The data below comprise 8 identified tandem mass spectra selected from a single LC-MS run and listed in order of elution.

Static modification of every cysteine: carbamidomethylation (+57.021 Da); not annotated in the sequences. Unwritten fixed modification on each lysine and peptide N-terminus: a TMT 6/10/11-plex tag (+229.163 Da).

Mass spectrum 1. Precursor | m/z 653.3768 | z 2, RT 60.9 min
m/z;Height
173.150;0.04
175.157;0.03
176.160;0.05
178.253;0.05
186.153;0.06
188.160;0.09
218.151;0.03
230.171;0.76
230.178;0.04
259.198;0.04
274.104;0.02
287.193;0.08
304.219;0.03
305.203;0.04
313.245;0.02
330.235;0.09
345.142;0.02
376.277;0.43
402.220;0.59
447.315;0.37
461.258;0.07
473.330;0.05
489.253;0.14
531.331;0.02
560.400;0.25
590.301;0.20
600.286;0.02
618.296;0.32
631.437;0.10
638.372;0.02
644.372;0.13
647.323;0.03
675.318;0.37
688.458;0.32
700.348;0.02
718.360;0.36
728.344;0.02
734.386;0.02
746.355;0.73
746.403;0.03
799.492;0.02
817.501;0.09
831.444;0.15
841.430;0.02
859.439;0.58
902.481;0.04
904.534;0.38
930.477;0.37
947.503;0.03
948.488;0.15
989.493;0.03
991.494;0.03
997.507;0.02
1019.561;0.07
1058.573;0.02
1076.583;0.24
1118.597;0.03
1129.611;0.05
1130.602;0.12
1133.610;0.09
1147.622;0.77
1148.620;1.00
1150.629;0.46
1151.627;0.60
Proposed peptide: GDSEGALAK
Confidence in the match: firm, 99%
Molecular formula: C50[13C]8H98N12[15N]2O19
Protein match: Radical SAM domain protein (Dhaf_4175, B8FTU1)
Species: Desulfitobacterium hafniense
Neutral mass: 1304.739 Da
Identified fragments:
* 230.171 = intact tag
* 259.198 = a1
* 274.104 = int. SEG
* 287.193 = b1
* 345.142 = int. SEGA
* 376.277 = y1
* 402.220 = b2
* 447.315 = y2
* 461.258 = a3
* 489.253 = b3
* 560.400 = y3
* 590.301 = a4
* 600.286 = b4-H2O
* 618.296 = b4
* 631.437 = y4
* 644.372 = precursor-H2O^2
* 647.323 = a5
* 675.318 = b5
* 688.458 = y5
* 718.360 = a6
* 728.344 = b6-H2O
* 746.355 = b6
* 799.492 = y6-H2O
* 817.501 = y6
* 831.444 = a7
* 841.430 = b7-H2O
* 859.439 = b7
* 902.481 = a8
* 904.534 = y7
* 930.477 = b8
* 1019.561 = y8

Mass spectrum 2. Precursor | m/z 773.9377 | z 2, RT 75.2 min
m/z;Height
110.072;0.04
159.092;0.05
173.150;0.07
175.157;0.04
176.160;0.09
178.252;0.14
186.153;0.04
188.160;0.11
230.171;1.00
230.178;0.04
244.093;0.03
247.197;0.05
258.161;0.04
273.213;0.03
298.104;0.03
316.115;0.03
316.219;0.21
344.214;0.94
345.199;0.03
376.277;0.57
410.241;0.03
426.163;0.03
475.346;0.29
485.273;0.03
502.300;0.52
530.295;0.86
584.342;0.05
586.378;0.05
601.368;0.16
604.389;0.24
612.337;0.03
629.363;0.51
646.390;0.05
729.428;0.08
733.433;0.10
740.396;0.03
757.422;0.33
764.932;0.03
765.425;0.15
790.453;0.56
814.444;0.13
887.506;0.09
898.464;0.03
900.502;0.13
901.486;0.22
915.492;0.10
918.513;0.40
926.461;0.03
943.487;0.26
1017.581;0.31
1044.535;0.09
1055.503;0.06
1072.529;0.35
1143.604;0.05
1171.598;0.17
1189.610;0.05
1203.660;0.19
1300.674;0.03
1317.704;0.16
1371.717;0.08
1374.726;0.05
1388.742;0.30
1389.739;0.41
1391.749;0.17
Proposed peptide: NWVQGEEVK
Confidence in the match: firm, 99%
Molecular formula: C64[13C]8H113N15[15N]2O20
Protein match: Aspartate-semialdehyde dehydrogenase (asd, B8FQZ0)
Species: Desulfitobacterium hafniense
Neutral mass: 1545.861 Da
Identified fragments:
* 159.092 = imm(W)
* 230.171 = intact tag
* 298.104 = int. GEE-H2O
* 316.115 = int. GEE
* 316.219 = a1
* 344.214 = b1
* 376.277 = y1
* 475.346 = y2
* 502.300 = a2
* 530.295 = b2
* 586.378 = y3-H2O
* 601.368 = a3
* 604.389 = y3
* 612.337 = b3-NH3
* 629.363 = b3
* 729.428 = a4
* 733.433 = y4
* 740.396 = b4-NH3
* 757.422 = b4
* 764.932 = precursor-H2O^2
* 765.425 = precursor-NH3^2
* 790.453 = y5
* 814.444 = b5
* 900.502 = y6-H2O
* 901.486 = y6-NH3
* 915.492 = a6
* 918.513 = y6
* 926.461 = b6-NH3
* 943.487 = b6
* 1017.581 = y7
* 1044.535 = a7
* 1055.503 = b7-NH3
* 1072.529 = b7
* 1143.604 = a8
* 1171.598 = b8
* 1203.660 = y8

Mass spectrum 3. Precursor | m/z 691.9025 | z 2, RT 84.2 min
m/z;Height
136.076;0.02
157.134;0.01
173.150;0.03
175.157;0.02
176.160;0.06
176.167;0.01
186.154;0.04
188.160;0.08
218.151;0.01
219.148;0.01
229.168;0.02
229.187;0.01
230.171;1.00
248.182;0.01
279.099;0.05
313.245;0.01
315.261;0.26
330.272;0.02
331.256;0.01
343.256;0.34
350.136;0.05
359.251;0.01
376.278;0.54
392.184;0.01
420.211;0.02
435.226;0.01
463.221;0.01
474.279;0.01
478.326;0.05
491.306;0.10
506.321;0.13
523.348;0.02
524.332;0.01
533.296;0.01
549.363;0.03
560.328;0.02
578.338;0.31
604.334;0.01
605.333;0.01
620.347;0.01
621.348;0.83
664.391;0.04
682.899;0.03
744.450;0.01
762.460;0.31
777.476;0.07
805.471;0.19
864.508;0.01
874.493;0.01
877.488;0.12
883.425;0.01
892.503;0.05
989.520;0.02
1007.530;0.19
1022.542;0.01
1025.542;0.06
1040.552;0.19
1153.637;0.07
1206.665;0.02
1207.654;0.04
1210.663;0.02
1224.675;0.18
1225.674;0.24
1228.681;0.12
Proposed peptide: LYDAISDK
Confidence in the match: firm, 99%
Molecular formula: C57[13C]8H105N11[15N]2O19
Protein match: DegT/DnrJ/EryC1/StrS aminotransferase (Dhaf_1037, B8FZM3)
Species: Desulfitobacterium hafniense
Neutral mass: 1381.790 Da
Identified fragments:
* 136.076 = imm(Y)
* 230.171 = intact tag
* 279.099 = int. YD
* 315.261 = a1
* 343.256 = b1
* 350.136 = int. YDA
* 359.251 = y1-NH3
* 376.278 = y1
* 463.221 = int. YDAI
* 474.279 = y2-NH3
* 478.326 = a2
* 491.306 = y2
* 506.321 = b2
* 560.328 = y3-H2O
* 578.338 = y3
* 621.348 = b3
* 682.899 = precursor-H2O^2
* 744.450 = y5-H2O
* 762.460 = y5
* 777.476 = a5
* 805.471 = b5
* 864.508 = a6
* 874.493 = b6-H2O
* 877.488 = y6
* 892.503 = b6
* 989.520 = b7-H2O
* 1007.530 = b7
* 1022.542 = y7-H2O
* 1040.552 = y7

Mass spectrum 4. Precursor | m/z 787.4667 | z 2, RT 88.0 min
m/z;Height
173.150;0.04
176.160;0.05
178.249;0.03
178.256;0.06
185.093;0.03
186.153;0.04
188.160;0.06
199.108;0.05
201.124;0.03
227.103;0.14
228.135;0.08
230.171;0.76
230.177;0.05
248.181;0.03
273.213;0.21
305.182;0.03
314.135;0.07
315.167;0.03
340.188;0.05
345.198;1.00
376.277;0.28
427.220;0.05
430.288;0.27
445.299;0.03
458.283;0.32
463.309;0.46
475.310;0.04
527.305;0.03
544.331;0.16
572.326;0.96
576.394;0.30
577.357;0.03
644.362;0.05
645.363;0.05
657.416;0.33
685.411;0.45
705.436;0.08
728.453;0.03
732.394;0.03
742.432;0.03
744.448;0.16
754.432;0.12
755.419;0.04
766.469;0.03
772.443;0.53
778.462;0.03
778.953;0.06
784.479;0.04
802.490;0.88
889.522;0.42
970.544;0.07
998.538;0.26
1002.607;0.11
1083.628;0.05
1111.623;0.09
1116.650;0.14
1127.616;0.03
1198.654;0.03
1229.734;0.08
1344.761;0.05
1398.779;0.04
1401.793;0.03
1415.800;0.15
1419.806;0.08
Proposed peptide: DINLSPEISK
Confidence in the match: firm, 99%
Molecular formula: C64[13C]8H122N14[15N]2O22
Protein match: Acetyl-coenzyme A carboxylase carboxyl transferase subunit alpha (accA, B8FTK8)
Species: Desulfitobacterium hafniense
Neutral mass: 1572.919 Da
Identified fragments:
* 185.093 = int. SP
* 199.108 = int. PE-CO
* 201.124 = int. LS
* 227.103 = int. PE
* 228.135 = int. IN
* 230.171 = intact tag
* 314.135 = int. SPE
* 315.167 = int. NLS
* 340.188 = int. PEI
* 345.198 = b1
* 376.277 = y1
* 427.220 = int. LSPE
* 430.288 = a2
* 445.299 = y2-H2O
* 458.283 = b2
* 463.309 = y2
* 544.331 = a3
* 572.326 = b3
* 576.394 = y3
* 657.416 = a4
* 685.411 = b4
* 705.436 = y4
* 744.448 = a5
* 754.432 = b5-H2O
* 755.419 = b5-NH3
* 772.443 = b5
* 778.462 = precursor-H2O^2
* 778.953 = precursor-NH3^2
* 784.479 = y5-H2O
* 802.490 = y5
* 889.522 = y6
* 970.544 = a7
* 998.538 = b7
* 1002.607 = y7
* 1083.628 = a8
* 1111.623 = b8
* 1116.650 = y8
* 1198.654 = b9
* 1229.734 = y9

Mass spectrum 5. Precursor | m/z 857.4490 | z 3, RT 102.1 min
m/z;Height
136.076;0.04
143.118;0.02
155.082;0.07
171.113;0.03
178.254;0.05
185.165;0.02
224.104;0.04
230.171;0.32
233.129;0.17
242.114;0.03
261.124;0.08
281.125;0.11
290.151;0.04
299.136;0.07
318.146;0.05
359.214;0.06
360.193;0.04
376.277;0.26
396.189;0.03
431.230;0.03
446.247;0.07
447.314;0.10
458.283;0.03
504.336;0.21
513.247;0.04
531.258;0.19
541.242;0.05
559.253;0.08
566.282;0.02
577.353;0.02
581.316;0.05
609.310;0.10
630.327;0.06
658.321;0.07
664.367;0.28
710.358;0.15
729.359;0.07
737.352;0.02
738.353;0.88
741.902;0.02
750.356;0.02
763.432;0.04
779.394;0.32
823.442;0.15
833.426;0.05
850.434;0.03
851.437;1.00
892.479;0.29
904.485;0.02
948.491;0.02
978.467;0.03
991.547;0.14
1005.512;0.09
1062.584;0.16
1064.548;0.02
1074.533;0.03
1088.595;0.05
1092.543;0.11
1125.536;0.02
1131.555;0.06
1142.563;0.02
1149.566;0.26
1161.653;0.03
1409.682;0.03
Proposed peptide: ESYEIPGSGPYVAVLDCGAK
Confidence in the match: firm, 99%
Molecular formula: C109[13C]8H182N24[15N]2O36S
Protein match: Carbamoyl phosphate synthase small chain (carA, B8FT11)
Species: Desulfitobacterium hafniense
Neutral mass: 2569.325 Da
Identified fragments:
* 136.076 = imm(Y)
* 143.118 = int. VA-CO
* 155.082 = int. PG
* 171.113 = int. VA
* 224.104 = int. PGS-H2O
* 230.171 = intact tag
* 233.129 = int. PY-CO
* 242.114 = int. PGS
* 261.124 = int. PY
* 299.136 = int. PGSG
* 318.146 = int. GPY
* 359.214 = b1
* 360.193 = int. PYV
* 376.277 = y1
* 396.189 = int. PGSGP
* 431.230 = int. PYVA
* 446.247 = b2
* 447.314 = y2
* 504.336 = y3
* 559.253 = int. PGSGPY
* 581.316 = a3
* 609.310 = b3
* 664.367 = y4
* 710.358 = a4
* 738.353 = b4
* 779.394 = y5
* 823.442 = a5
* 833.426 = b5-H2O
* 851.437 = b5
* 892.479 = y6
* 948.491 = b6
* 991.547 = y7
* 1005.512 = b7
* 1062.584 = y8
* 1064.548 = a8
* 1074.533 = b8-H2O
* 1092.543 = b8
* 1131.555 = b9-H2O
* 1149.566 = b9
* 1161.653 = y9
* 1409.682 = b11

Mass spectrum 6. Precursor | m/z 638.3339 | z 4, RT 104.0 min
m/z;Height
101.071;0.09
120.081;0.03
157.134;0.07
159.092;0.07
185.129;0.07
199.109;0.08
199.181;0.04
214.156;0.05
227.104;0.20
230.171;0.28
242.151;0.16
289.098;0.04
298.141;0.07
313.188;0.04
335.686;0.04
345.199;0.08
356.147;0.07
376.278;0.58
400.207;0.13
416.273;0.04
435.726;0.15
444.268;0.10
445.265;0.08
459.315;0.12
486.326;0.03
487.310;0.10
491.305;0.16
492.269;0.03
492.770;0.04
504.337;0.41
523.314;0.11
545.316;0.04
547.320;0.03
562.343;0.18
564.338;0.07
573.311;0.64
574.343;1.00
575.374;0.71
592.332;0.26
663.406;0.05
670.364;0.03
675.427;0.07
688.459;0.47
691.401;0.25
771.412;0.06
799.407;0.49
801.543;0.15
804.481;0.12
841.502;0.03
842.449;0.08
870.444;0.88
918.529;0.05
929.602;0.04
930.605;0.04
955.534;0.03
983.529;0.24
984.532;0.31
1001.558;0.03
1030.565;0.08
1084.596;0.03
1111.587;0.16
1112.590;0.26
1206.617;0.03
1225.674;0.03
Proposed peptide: GGTFVLNCQWQPEELADK
Confidence in the match: firm, 99%
Molecular formula: C108[13C]8H178N26[15N]2O34S
Protein match: Pyruvate:ferredoxin oxidoreductase (Dhaf_0054, B8FY18)
Species: Desulfitobacterium hafniense
Neutral mass: 2549.306 Da
Identified fragments:
* 101.071 = imm(Q)
* 120.081 = imm(F)
* 159.092 = imm(W)
* 230.171 = intact tag
* 376.278 = y1
* 445.265 = b3
* 491.305 = y2
* 545.316 = y3-NH3
* 562.343 = y3
* 564.338 = a4
* 592.332 = b4
* 663.406 = a5
* 675.427 = y4
* 691.401 = b5
* 804.481 = b6
* 918.529 = b7
* 1030.565 = y7
* 1206.617 = b9
Further peaks fit a co-eluting peptide: DVEPEALQIIAQK, charge 3, m/z 638.05; its peaks: b2 444.268, y2 504.337, b3 573.311, y3 575.374, b4 670.364, y4 688.459, b5 799.407, y5 801.543, b6 870.444, y6 929.602, b7 983.529, b8 1111.587

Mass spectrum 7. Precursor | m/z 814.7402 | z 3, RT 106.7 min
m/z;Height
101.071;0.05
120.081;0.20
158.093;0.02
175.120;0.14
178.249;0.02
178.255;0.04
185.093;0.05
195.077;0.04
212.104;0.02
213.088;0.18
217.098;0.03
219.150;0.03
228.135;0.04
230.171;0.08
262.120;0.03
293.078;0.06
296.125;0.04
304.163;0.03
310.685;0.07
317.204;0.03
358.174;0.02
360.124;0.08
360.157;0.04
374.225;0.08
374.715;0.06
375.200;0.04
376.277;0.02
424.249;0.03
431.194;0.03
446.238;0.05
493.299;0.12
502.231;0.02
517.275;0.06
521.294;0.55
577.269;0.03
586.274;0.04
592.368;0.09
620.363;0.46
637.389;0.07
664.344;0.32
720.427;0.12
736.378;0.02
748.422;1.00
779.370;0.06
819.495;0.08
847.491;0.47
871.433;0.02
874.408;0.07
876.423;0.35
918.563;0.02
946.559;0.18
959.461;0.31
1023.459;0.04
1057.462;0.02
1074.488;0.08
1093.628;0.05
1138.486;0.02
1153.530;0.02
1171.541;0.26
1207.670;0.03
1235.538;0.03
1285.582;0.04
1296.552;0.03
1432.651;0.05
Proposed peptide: SGFVQVVFNPDM[+15.9949]PDFAAAER
Confidence in the match: firm, 99%
Molecular formula: C107[13C]4H165N26[15N]O33S
Protein match: Aspartate--tRNA(Asp/Asn) ligase (aspS, B8FQR6)
Species: Desulfitobacterium hafniense
Neutral mass: 2441.199 Da
Identified fragments:
* 101.071 = imm(Q)
* 120.081 = imm(F)
* 158.093 = y1-NH3
* 175.120 = y1
* 185.093 = int. PD-CO
* 212.104 = int. NP
* 213.088 = int. PD
* 228.135 = int. VQ
* 230.171 = intact tag
* 262.120 = int. FN
* 304.163 = y2
* 317.204 = b1
* 358.174 = y3-NH3
* 360.124 = int. PDM[+15.9949]
* 360.157 = int. PDF
* 374.225 = b2
* 375.200 = y3
* 431.194 = int. PDFA
* 446.238 = y4
* 493.299 = a3
* 502.231 = int. PDFAA
* 517.275 = y5
* 521.294 = b3
* 592.368 = a4
* 620.363 = b4
* 664.344 = y6
* 720.427 = a5
* 748.422 = b5
* 779.370 = y7
* 819.495 = a6
* 847.491 = b6
* 876.423 = y8
* 918.563 = a7
* 946.559 = b7
* 959.461 = y9-CH4SO
* 1023.459 = y9
* 1074.488 = y10-CH4SO
* 1093.628 = b8
* 1138.486 = y10
* 1171.541 = y11-CH4SO
* 1207.670 = b9
* 1235.538 = y11
* 1285.582 = y12-CH4SO
* 1432.651 = y13-CH4SO

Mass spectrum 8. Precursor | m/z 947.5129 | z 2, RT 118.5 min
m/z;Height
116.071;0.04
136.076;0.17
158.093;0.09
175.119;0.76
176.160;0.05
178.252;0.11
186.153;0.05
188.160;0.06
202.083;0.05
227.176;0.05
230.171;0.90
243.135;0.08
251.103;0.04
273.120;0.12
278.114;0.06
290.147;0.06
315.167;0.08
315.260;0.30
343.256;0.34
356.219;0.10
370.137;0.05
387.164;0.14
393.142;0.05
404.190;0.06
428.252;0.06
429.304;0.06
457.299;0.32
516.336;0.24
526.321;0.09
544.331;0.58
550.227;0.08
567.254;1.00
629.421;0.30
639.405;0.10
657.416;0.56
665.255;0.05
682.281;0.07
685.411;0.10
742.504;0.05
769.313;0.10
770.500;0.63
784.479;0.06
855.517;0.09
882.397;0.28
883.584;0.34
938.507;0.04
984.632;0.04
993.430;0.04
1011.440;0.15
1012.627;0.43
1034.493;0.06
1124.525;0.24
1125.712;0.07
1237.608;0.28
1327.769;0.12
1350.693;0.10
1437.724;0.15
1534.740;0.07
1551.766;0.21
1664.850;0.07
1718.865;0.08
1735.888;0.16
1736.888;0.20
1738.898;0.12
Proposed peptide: LNSILLEISDYNDR
Confidence in the match: firm, 99%
Molecular formula: C80[13C]4H137N20[15N]O28
Protein match: Methyl-accepting chemotaxis sensory transducer (Dhaf_1610, B8FPD3)
Species: Desulfitobacterium hafniense
Neutral mass: 1893.011 Da
Identified fragments:
* 136.076 = imm(Y)
* 158.093 = y1-NH3
* 175.119 = y1
* 202.083 = int. NS
* 227.176 = int. IL
* 230.171 = intact tag
* 243.135 = int. LE
* 273.120 = y2-NH3
* 278.114 = int. YN
* 290.147 = y2
* 315.167 = int. NSI
* 315.260 = a1
* 343.256 = b1
* 356.219 = int. LLE
* 387.164 = y3-NH3
* 393.142 = int. DYN
* 404.190 = y3
* 428.252 = int. NSIL
* 429.304 = a2
* 457.299 = b2
* 516.336 = a3
* 526.321 = b3-H2O
* 544.331 = b3
* 550.227 = y4-NH3
* 567.254 = y4
* 629.421 = a4
* 639.405 = b4-H2O
* 657.416 = b4
* 665.255 = y5-NH3
* 682.281 = y5
* 742.504 = a5
* 769.313 = y6
* 770.500 = b5
* 882.397 = y7
* 883.584 = b6
* 938.507 = precursor-H2O^2
* 984.632 = a7
* 993.430 = y8-H2O
* 1011.440 = y8
* 1012.627 = b7
* 1124.525 = y9
* 1125.712 = b8
* 1237.608 = y10
* 1327.769 = b10
* 1350.693 = y11
* 1437.724 = y12
* 1534.740 = y13-NH3
* 1551.766 = y13

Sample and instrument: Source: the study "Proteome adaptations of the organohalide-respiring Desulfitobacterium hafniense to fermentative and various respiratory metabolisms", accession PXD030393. The sample derives from Desulfitobacterium hafniense DCB-2. Cell pellets sonicated, SDS-solubilised, FASP digestion with Lys-C/trypsin, TMT10plex labelling, pooled, OFF-Gel fractionation into 12 fractions; nano RP C18 LC on Orbitrap Fusion Lumos, top-speed DDA with HCD. Experimental condition: strain: DCB-2; material: cells; extract: OFF-Gel peptide fraction; fraction: 01. The digesting enzyme was trypsin. Tandem mass spectra were obtained on Orbitrap Fusion Lumos by means of HCD fragmentation.